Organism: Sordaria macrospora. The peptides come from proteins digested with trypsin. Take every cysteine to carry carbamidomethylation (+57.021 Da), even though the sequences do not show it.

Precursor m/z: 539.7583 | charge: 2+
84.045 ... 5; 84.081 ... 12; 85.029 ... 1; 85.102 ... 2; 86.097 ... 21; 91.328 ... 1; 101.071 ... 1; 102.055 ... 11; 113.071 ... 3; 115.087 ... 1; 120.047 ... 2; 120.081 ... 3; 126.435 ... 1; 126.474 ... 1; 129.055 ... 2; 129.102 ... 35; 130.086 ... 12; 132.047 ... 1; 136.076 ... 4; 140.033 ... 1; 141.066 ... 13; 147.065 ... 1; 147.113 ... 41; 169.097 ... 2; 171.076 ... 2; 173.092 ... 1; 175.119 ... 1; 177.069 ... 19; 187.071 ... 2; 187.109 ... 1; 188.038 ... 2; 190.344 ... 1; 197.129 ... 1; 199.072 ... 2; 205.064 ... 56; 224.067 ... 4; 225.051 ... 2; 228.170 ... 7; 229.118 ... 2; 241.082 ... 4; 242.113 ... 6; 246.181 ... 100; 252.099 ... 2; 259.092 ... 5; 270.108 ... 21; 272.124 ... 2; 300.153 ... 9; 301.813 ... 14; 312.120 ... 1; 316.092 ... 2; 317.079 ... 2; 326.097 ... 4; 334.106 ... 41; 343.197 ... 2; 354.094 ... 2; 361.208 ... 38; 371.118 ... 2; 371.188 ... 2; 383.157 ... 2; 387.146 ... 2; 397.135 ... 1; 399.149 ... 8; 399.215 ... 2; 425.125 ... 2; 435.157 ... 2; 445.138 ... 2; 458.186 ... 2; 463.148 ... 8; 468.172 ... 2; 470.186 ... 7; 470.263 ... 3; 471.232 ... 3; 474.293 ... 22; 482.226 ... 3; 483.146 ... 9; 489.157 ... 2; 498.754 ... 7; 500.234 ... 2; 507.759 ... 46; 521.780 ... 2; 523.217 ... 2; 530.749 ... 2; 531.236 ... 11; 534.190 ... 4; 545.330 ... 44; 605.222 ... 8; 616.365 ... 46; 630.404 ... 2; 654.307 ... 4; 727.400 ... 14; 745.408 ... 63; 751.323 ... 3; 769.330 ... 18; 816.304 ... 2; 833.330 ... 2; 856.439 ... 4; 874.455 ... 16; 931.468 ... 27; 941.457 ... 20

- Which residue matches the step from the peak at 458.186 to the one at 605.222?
  Between the peaks lies a gap of 147.036, matching methionine (M) with oxidation, for which the residue mass is 147.035.

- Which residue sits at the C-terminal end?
  Lysine, written K.

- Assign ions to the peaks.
  147.113  y1 +K
246.181  y2 +V
361.208  y3 +D
474.293  y4 +L
229.118  b2 +ID
458.186  b4 +ND
605.222  b5 +M(+15.99)
833.330  b7 +LD
129.102  y1-H2O
130.086  y1-NH3
228.170  y2-H2O
343.197  y3-H2O
654.307  b6-CH4SO
769.330  b7-CH4SO
816.304  b7-NH3
507.759  prec-CH4SO++
530.749  prec-H2O++
531.236  prec-NH3++
84.081  imm K-NH3
86.097  imm L/I

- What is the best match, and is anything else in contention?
  IDNDM(+15.99)LDVK
Certainty: 0.99
Alternatives: none